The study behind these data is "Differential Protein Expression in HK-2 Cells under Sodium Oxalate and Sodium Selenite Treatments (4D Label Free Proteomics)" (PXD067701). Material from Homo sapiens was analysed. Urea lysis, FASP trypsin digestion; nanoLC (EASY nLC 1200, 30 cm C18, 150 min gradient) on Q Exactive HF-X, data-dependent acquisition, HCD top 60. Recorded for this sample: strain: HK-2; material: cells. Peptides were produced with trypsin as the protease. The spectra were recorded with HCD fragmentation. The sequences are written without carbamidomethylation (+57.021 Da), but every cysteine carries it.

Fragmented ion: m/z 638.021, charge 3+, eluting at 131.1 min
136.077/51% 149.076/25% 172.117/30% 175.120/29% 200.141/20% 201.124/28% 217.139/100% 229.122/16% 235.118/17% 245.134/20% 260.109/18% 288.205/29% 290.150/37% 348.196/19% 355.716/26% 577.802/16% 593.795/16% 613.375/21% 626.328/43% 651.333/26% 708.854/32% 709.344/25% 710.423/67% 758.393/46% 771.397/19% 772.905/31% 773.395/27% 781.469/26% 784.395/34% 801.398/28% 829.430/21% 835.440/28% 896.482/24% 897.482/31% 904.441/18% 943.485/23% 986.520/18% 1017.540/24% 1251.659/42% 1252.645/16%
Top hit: NINEYLAVVDAPPLDLR, very likely, 90%
Mods: none | Calculated mass: 1911.0102 Da | Explained intensity: 27% | Backbone bonds with an ion: 6 of 16 | Protein match: FAD-dependent oxidoreductase domain-containing protein 1 (FOXRED1, Q96CU9) | Protein positions: 137-153 | Measured neutral mass: 1911.041 Da | Stretches of unproven order: N1-V9, P13-D15
Marked peaks: y1 at 175.120, y2 at 288.205, y5 at 613.375, y6 at 710.423, y6 2+ at 355.716, y7 at 781.469, y8 at 896.482, a2 at 200.141, internal-YLA at 348.196, Y immonium at 136.077